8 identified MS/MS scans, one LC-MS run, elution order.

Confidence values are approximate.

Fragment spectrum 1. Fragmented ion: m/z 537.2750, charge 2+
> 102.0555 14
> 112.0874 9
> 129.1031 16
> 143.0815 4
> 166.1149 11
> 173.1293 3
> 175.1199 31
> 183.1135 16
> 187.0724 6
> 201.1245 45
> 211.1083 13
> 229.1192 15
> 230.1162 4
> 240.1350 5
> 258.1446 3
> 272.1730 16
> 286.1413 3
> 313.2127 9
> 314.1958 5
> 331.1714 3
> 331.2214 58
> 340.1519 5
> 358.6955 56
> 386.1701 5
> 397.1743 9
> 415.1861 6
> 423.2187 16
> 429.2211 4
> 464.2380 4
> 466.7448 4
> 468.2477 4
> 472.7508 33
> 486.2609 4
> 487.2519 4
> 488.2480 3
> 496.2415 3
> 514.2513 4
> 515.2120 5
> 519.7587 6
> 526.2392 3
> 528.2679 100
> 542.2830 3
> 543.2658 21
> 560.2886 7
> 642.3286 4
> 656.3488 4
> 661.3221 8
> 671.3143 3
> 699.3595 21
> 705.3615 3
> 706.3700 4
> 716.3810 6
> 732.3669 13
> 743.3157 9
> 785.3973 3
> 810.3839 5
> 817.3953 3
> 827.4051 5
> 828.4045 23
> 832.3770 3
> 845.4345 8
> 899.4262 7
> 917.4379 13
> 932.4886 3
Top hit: EVEGVNDRR
Certainty: 0.99
PTMs: none | Chemical formula: C42H72N16O17
Peak labels:
ion	m/z
y1 +R	175.1199
y2 +R	331.2214
y4 +ND	560.2886
y6 +GV	716.3810
y6²⁺	358.6955
y7 +E	845.4345
y7²⁺	423.2187
y8²⁺ +V	472.7508
b2 +EV	229.1192
b4 +EG	415.1861
b5 +V	514.2513
b7 +ND	743.3157
b8 +R	899.4262
y2-H2O	313.2127
y2-NH3	314.1958
y3-NH3	429.2211
y4-H2O	542.2830
y4-NH3	543.2658
y5-NH3	642.3286
y6-NH3	699.3595
y7-H2O	827.4051
y7-NH3	828.4045
y8-NH3²⁺	464.2380
b2-H2O	211.1083
b3-H2O	340.1519
b4-H2O	397.1743
b5-H2O	496.2415
a1	102.0555
a2	201.1245
a5	486.2609
prec-H2O²⁺	528.2679
EG internal	187.0724
VEG internal	286.1413
GVND internal	386.1701
R-NH3 immonium	112.0874

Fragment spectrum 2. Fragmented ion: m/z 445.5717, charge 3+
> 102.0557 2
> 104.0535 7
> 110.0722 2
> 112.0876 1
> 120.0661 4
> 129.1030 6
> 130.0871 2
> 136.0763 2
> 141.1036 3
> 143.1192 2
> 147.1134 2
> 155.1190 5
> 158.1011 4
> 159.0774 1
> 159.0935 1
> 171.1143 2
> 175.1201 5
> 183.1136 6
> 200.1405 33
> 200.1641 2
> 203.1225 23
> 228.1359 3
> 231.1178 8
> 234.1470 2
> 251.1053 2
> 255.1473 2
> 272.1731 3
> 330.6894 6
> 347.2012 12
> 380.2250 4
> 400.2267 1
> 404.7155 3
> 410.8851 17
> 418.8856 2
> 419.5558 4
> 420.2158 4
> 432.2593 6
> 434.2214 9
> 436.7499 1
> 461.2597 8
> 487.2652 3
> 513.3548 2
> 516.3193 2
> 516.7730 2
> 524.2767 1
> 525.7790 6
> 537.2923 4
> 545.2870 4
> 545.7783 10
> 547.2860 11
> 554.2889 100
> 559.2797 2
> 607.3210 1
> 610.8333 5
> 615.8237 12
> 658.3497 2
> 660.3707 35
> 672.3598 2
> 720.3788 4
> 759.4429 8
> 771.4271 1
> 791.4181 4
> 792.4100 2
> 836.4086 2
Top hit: NIGEIDRHQPR
Certainty: 0.99
PTMs: none | Chemical formula: C55H91N21O18
Peak labels:
ion	m/z
y1 +R	175.1201
y2 +P	272.1731
y4 +HQ	537.2923
y5²⁺ +R	347.2012
y6²⁺ +D	404.7155
y7²⁺ +I	461.2597
y8²⁺ +E	525.7790
y9²⁺ +G	554.2889
y10²⁺ +I	610.8333
b2 +NI	228.1359
y2-NH3	255.1473
y8-H2O²⁺	516.7730
y9-H2O²⁺	545.2870
y9-NH3²⁺	545.7783
a2	200.1405
IG-CO internal	143.1192
IG internal	171.1143
E immonium	102.0557
H immonium	110.0722
R-NH3 immonium	112.0876

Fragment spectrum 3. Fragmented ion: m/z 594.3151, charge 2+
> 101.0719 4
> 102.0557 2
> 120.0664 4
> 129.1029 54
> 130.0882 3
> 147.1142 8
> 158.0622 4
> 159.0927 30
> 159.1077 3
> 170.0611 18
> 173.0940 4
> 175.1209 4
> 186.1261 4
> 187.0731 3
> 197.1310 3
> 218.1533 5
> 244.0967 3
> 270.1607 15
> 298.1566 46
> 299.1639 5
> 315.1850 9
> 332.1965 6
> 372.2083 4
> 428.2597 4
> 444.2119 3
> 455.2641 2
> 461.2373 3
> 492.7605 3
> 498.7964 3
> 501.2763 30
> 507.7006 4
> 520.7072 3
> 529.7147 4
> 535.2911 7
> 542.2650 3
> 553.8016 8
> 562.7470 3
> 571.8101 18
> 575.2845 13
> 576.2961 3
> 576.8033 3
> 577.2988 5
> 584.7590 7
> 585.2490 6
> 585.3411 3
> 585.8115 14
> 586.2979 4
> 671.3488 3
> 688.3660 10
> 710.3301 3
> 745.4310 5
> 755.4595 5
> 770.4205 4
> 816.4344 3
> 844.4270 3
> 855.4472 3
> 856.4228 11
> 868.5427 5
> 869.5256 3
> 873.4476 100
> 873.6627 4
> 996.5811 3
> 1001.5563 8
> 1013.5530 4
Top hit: WKGQINENAK
Certainty: 0.99
PTMs: none | Chemical formula: C52H82N16O16
Peak labels:
ion	m/z
y1 +K	147.1142
y2 +A	218.1533
y3 +N	332.1965
y4 +E	461.2373
y5 +N	575.2845
y6 +I	688.3660
y7 +Q	816.4344
y8 +G	873.4476
y9 +K	1001.5563
y9²⁺	501.2763
b2 +WK	315.1850
b3 +G	372.2083
b7	856.4228
y1-H2O	129.1029
y1-NH3	130.0882
y4-NH3	444.2119
y6-NH3	671.3488
y8-H2O	855.4472
y9-NH3²⁺	492.7605
b2-NH3	298.1566
prec-NH3²⁺	585.8115
KG internal	186.1261
NE internal	244.0967
Q immonium	101.0719
E immonium	102.0557
W immonium	159.0927

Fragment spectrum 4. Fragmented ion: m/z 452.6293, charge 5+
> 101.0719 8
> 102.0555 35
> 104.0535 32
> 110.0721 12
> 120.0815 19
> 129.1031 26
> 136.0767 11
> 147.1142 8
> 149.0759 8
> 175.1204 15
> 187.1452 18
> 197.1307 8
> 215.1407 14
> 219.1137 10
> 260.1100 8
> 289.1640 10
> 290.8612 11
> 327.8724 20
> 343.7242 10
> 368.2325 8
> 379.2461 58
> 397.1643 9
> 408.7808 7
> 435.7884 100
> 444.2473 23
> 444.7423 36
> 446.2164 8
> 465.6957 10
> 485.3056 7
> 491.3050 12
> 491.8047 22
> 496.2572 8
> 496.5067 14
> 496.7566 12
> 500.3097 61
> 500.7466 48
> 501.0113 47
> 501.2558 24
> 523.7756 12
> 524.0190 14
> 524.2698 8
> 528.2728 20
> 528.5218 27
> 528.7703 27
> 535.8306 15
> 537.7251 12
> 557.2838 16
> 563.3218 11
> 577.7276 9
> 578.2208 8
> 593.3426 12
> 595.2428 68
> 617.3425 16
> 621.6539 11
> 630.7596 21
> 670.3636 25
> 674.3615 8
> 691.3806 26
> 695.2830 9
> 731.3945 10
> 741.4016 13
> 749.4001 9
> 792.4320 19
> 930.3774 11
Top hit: MQHERNYDDAELAKRNLR
Certainty: 0.99
PTMs: none | Chemical formula: C93H151N33O31S
Peak labels:
ion	m/z
y1 +R	175.1204
y5²⁺	343.7242
y6²⁺ +A	379.2461
y7²⁺ +L	435.7884
y7³⁺	290.8612
y8²⁺ +E	500.3097
y9²⁺ +A	535.8306
y10²⁺ +D	593.3426
y15³⁺	621.6539
b2 +MQ	260.1100
b3 +H	397.1643
b8²⁺	537.7251
b9²⁺ +D	595.2428
b10²⁺ +A	630.7596
b11²⁺ +E	695.2830
y8-H2O²⁺	491.3050
Q immonium	101.0719
E immonium	102.0555
M immonium	104.0535
H immonium	110.0721
Y immonium	136.0767

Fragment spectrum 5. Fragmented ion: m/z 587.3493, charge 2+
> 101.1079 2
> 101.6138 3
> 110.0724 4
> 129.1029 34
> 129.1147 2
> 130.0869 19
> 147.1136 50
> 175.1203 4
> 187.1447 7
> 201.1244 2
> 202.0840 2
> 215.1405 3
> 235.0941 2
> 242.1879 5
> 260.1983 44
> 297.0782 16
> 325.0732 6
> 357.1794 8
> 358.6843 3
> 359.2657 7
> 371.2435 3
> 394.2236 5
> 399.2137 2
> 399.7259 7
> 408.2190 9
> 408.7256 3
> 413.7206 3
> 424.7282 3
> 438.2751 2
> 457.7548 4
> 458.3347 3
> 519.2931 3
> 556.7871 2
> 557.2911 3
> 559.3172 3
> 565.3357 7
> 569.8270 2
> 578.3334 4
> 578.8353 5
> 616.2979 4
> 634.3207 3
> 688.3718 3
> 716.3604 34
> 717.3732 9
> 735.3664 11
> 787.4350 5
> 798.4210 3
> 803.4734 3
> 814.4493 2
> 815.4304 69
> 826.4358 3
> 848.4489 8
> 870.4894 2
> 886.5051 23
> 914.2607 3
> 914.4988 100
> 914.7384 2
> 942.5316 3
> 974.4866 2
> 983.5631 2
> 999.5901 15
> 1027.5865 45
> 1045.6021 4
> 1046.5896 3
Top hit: TIRSEEVVLK
Certainty: 0.99
PTMs: none | Chemical formula: C51H92N14O17
Peak labels:
ion	m/z
y1 +K	147.1136
y2 +L	260.1983
y3 +V	359.2657
y4 +V	458.3347
b2 +TI	215.1405
b3 +R	371.2435
b6 +SEE	716.3604
b6²⁺	358.6843
b7 +V	815.4304
b7²⁺	408.2190
b8 +V	914.4988
b8²⁺	457.7548
b9 +L	1027.5865
y1-H2O	129.1029
y1-NH3	130.0869
y2-H2O	242.1879
y8-NH3	942.5316
b7-H2O²⁺	399.2137
a2	187.1447
a7	787.4350
a8	886.5051
a9	999.5901
prec-NH3²⁺	578.8353
K immonium	101.1079
R immonium	129.1147

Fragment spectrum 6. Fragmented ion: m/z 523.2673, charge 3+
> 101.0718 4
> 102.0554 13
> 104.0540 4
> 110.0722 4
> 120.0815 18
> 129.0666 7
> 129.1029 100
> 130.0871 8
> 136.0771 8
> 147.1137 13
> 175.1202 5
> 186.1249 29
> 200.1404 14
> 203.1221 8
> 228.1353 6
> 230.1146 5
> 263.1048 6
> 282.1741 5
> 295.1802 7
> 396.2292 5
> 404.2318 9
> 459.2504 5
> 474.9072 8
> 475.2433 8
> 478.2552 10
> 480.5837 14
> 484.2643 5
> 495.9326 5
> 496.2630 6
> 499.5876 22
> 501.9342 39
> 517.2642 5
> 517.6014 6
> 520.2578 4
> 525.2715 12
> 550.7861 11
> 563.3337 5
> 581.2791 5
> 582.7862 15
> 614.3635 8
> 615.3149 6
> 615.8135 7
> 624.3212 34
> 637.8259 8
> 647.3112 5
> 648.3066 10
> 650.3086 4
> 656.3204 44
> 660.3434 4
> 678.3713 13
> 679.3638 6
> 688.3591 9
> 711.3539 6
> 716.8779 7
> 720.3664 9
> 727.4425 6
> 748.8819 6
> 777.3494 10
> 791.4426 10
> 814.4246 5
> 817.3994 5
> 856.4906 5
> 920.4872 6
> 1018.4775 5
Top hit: AGKFDEELDRLM[+15.9949]K
Certainty: 0.99
PTMs: oxidation on M12 | Chemical formula: C67H110N18O23S
Peak labels:
ion	m/z
y1 +K	147.1137
y4 +RLM[+15.9949]	563.3337
y4²⁺	282.1741
y5 +D	678.3713
y6 +L	791.4426
y6²⁺	396.2292
y7 +E	920.4872
y8²⁺ +E	525.2715
y9²⁺ +D	582.7862
y10²⁺ +F	656.3204
y11²⁺ +K	720.3664
y11³⁺	480.5837
y12²⁺ +G	748.8819
y12³⁺	499.5876
b2 +AG	129.0666
b4 +KF	404.2318
b6 +DE	648.3066
b7 +E	777.3494
b10²⁺ +LDR	581.2791
b11²⁺ +L	637.8259
b12²⁺ +M[+15.9949]	711.3539
y1-H2O	129.1029
y1-NH3	130.0871
y5-CH4SO	614.3635
y5-H2O	660.3434
y7-CH4SO	856.4906
y9-CH4SO²⁺	550.7861
y10-CH4SO²⁺	624.3212
y10-H2O²⁺	647.3112
y12-CH4SO²⁺	716.8779
a2	101.0718
prec-CH4SO³⁺	501.9342
prec-H2O³⁺	517.2642
prec-NH3³⁺	517.6014
E immonium	102.0554
M immonium	104.0540
F immonium	120.0815

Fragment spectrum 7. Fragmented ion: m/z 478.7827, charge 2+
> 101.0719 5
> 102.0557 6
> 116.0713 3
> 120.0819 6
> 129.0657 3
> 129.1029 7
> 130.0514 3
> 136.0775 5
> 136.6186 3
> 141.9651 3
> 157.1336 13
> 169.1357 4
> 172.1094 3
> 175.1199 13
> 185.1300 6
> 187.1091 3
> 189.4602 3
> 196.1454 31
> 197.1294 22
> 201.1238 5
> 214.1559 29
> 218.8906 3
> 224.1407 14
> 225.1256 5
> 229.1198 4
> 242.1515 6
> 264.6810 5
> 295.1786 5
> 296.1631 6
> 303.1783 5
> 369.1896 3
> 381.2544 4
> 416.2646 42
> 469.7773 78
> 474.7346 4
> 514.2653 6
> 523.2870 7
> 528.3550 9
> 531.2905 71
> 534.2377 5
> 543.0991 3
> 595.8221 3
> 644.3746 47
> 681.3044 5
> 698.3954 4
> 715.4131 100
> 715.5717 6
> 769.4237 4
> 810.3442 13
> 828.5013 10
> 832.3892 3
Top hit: QLALDLQR
Certainty: 0.99
PTMs: none | Chemical formula: C41H73N13O13
Peak labels:
ion	m/z
y1 +R	175.1199
y2 +Q	303.1783
y3 +L	416.2646
y4 +D	531.2905
y5 +L	644.3746
y6 +A	715.4131
y7 +L	828.5013
b2 +QL	242.1515
y4-NH3	514.2653
y6-NH3	698.3954
b2-H2O	224.1407
b2-NH3	225.1256
b3-H2O	295.1786
b3-NH3	296.1631
b5-H2O	523.2870
a1	101.0719
a2	214.1559
prec-H2O²⁺	469.7773
LA-CO internal	157.1336
LA internal	185.1300
LD-CO internal	201.1238
LD internal	229.1198

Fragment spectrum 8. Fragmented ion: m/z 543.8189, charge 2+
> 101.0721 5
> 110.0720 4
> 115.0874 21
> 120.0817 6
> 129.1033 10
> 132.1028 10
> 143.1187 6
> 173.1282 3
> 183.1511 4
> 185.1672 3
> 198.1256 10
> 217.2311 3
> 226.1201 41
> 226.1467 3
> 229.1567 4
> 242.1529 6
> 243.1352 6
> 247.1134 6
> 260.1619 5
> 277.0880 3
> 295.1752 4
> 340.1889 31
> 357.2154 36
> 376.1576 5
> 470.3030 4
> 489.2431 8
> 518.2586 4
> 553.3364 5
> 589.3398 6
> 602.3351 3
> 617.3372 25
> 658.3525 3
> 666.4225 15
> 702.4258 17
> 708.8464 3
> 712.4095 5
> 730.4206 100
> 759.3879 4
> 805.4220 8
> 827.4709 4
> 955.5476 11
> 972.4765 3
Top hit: KLM[+15.9949]EVLPQL
Certainty: 0.99
PTMs: oxidation on M3 | Chemical formula: C49H87N11O14S
Peak labels:
ion	m/z
y1 +L	132.1028
y2 +Q	260.1619
y3 +P	357.2154
y4 +L	470.3030
b5	617.3372
b6 +L	730.4206
b7 +P	827.4709
y2-H2O	242.1529
y2-NH3	243.1352
y3-NH3	340.1889
b5-CH4SO	553.3364
b6-CH4SO	666.4225
b6-H2O	712.4095
a5	589.3398
a6	702.4258
PQ-CO internal	198.1256
PQ internal	226.1201
M[+15.9949]E internal	277.0880
M[+15.9949]EV internal	376.1576
LM[+15.9949]EV internal	489.2431
Q immonium	101.0721

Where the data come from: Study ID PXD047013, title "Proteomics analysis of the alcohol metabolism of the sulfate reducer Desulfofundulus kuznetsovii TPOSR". Sample organism: Desulfofundulus sp. TPOSR. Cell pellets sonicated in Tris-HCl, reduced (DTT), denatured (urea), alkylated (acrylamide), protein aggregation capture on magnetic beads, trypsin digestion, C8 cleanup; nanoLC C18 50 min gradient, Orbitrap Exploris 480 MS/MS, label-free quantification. Recorded for this sample: strain: TPOSR (DSM 110707); genome: GCF_011393055.1; material: cells; treatment: methanol (20 mM) as electron donor; time: mid-exponential phase. Digestion enzyme: trypsin. Acquisition: HCD on Orbitrap Exploris 480.